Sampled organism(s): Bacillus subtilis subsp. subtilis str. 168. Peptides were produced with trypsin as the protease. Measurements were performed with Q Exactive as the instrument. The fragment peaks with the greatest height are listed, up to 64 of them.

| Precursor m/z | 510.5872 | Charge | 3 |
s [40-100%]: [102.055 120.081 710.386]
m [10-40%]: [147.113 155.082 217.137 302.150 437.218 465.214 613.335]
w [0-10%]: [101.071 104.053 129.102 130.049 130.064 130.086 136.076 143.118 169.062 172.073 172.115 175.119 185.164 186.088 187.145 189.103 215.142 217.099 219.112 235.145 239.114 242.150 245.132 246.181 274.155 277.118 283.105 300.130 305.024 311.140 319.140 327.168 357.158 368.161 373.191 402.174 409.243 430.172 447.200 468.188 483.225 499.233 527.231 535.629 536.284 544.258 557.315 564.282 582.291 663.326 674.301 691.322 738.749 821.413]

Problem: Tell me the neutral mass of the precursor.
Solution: Computed: 1528.740 Da. Method: (m/z − 1.00728) × 3.

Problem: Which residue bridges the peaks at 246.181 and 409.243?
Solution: Observed difference: 163.062. Matching residue: tyrosine (Y). Residue mass: 163.063.

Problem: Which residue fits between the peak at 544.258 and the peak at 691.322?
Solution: The residue matching the gap of 147.064 is phenylalanine (F), residue mass 147.068.

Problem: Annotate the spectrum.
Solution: y1 +K (147.113), y2 +V (246.181), y3 +Y (409.243), y5 +GF (613.335), y6 +P (710.386), b2 +ML (245.132), b3 +Q (373.191), b5 +GN (544.258), b6 +F (691.322), y1-18 (129.102), y1-17 (130.086), y7-18 (821.413), b5-17 (527.231), b6-17 (674.301), a2 (217.137), a6 (663.326), internal-PG (155.082), internal-GN (172.073), internal-QG (186.088), internal-LQ (242.150), internal-FE (277.118), internal-QGN (300.130), internal-PGF (302.150), internal-FY (311.140), internal-GNF (319.140), internal-GFY (368.161), internal-QGNF (447.200), internal-PGFY (465.214), internal-PGFYV (564.282), imm. Q (101.071), imm. E (102.055), imm. M (104.053), imm. F (120.081), imm. Y (136.076)

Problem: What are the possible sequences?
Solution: MLQGNFEPGFYVK (99%)